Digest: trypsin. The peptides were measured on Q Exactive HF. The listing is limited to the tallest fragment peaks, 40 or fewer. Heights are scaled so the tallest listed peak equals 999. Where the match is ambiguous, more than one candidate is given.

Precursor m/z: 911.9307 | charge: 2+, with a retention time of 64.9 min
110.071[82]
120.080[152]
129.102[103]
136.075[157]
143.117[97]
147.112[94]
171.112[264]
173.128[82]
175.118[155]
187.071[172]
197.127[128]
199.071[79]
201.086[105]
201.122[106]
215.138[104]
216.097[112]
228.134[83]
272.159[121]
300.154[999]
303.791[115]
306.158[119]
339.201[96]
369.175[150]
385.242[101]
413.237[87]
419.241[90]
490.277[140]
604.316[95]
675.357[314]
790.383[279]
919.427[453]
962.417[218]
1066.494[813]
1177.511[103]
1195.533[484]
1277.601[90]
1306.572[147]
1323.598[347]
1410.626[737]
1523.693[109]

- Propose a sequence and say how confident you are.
  IGELSQEFEDANALMR 0.90

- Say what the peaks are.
  300.154 (b3) | 1066.494 (y9) | 1410.626 (y12) | 1195.533 (y10) | 919.427 (y8) | 1323.598 (y11) | 675.357 (y6) | 790.383 (y7) | 171.112 (b2) | 187.071 (GE internal) | 175.118 (y1) | 120.080 (immonium F) | 1306.572 (y11-NH3) | 490.277 (y4) | 272.159 (a3) | 306.158 (y2) | 216.097 (SQ internal) | 201.122 (LS internal) | 385.242 (a4) | 143.117 (a2) | 604.316 (y5) | 419.241 (y3) | 413.237 (b4) | 173.128 (LS-CO internal)

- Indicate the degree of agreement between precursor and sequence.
  m/z calculated: 911.9356. Resulting error: -5.4 ppm.

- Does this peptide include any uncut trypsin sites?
  Count: 0.